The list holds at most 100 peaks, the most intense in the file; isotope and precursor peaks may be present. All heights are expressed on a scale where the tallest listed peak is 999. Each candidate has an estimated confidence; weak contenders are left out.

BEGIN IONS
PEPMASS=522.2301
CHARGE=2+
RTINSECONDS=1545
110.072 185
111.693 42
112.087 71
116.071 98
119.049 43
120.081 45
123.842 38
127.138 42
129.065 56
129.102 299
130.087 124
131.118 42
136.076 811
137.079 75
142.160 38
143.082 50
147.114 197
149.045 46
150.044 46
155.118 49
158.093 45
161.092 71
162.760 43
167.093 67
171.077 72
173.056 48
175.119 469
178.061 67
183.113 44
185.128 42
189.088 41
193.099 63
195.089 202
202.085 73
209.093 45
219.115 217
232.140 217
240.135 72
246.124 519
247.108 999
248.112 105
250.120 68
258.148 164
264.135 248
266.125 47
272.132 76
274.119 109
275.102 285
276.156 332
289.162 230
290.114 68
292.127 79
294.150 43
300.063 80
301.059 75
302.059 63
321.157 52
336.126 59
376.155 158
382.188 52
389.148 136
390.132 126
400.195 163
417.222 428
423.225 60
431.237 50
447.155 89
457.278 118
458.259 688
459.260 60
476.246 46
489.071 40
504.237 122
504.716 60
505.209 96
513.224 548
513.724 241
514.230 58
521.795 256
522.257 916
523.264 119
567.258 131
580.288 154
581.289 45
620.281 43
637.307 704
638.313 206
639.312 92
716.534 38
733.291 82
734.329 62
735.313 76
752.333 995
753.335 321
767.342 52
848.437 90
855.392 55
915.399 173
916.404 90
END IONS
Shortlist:
* QYDGYQNR, probability 99%
Formula: C44H62N14O16; Share of listed intensity explained: 45%; Protein's organism: Bombyx mori; Measured neutral mass: 1042.446 Da
What each peak is:
Imm-R-NH3	112.087
Imm-Y	136.076
Imm-Y isotope	137.079
y1-NH3+	158.093
DG internal	173.056
y1+	175.119
a2+	264.135
y2-NH3+	272.132
b2-H2O+	274.119
b2-NH3+	275.102
y2+	289.162
b2+	292.127
b3-H2O+	389.148
b3-NH3+	390.132
y3-NH3+	400.195
y3+	417.222
b4-NH3+	447.155
p-H2O++	513.224
p-H2O++ isotope	513.724
p-H2O++ 2nd isotope	514.230
y4+	580.288
y4+ isotope	581.289
y5-NH3+	620.281
y5+	637.307
y5+ isotope	638.313
y5+ 2nd isotope	639.312
y6-H2O+	734.329
y6-NH3+	735.313
y6+	752.333
y6+ isotope	753.335
y7+	915.399
y7+ isotope	916.404

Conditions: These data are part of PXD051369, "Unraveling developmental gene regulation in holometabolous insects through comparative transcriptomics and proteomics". The sample analysed here came from Bombyx mori. Recorded for this sample: material: whole animal; time: egg, freshly laid (white); stage: egg. Protein cleavage by trypsin. The measurements used Orbitrap Exploris 480 as the mass spectrometer and HCD for fragmentation.